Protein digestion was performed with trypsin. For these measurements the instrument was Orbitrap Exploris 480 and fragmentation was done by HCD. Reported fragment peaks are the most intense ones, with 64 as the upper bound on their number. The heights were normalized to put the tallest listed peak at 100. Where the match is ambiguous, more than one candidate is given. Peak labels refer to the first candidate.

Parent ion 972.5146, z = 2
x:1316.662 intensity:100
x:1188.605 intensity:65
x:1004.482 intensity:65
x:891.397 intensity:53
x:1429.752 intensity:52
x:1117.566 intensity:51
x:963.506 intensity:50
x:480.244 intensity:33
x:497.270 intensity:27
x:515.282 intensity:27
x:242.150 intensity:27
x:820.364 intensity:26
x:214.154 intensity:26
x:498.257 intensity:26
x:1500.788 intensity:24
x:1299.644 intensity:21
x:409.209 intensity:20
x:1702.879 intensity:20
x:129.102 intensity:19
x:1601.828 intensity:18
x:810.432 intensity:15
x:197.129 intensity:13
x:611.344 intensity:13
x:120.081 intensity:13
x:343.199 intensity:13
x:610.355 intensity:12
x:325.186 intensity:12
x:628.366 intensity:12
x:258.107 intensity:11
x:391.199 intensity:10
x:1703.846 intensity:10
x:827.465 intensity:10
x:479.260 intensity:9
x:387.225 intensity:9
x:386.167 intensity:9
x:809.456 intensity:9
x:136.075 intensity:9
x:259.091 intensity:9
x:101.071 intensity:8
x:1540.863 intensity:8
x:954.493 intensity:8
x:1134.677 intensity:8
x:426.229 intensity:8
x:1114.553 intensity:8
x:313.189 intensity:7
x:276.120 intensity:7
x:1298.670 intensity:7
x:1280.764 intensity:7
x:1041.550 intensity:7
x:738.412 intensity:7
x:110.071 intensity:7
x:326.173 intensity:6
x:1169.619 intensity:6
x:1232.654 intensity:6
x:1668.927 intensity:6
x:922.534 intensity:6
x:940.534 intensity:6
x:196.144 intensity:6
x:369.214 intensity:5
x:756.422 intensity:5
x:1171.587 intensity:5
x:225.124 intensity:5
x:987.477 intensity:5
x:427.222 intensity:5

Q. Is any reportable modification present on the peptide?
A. The answer is no.

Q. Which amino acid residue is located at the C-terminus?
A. Glutamate, written E.

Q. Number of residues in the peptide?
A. 17 amino acid residues.

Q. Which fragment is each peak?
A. y_11+ at 1316.662, y_10+ at 1188.605, y_8+ at 1004.482, y_7+ at 891.397, y_12+ at 1429.752, y_9+ at 1117.566, parent-H2O++ at 963.506, b_5-H2O+ at 497.270, b_5+ at 515.282, b_2+ at 242.150, y_6+ at 820.364, a_2+ at 214.154, b_5-NH3+ at 498.257, y_13+ at 1500.788, y_11-NH3+ at 1299.644, y_15+ at 1702.879, y_14+ at 1601.828, b_8-NH3+ at 810.432, b_6-NH3+ at 611.344, b_3+ at 343.199, b_6-H2O+ at 610.355, b_3-H2O+ at 325.186, b_6+ at 628.366, y_2-H2O+ at 258.107, b_8+ at 827.465, LTTA internal at 387.225, y_3-H2O+ at 386.167, b_8-H2O+ at 809.456, y_2-NH3+ at 259.091, a_1+ at 101.071, b_14+ at 1540.863, b_4-H2O+ at 426.229, AIQ internal at 313.189, y_2+ at 276.120, y_11-H2O+ at 1298.670, b_12+ at 1280.764, b_7-H2O+ at 738.412, b_3-NH3+ at 326.173, b_15+ at 1668.927, b_9-H2O+ at 922.534, b_9+ at 940.534, b_7+ at 756.422, y_10-NH3+ at 1171.587, b_2-NH3+ at 225.124, b_4-NH3+ at 427.222

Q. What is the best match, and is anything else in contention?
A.
1) QLTTAIQAIIARMEQQE | near certain, 99%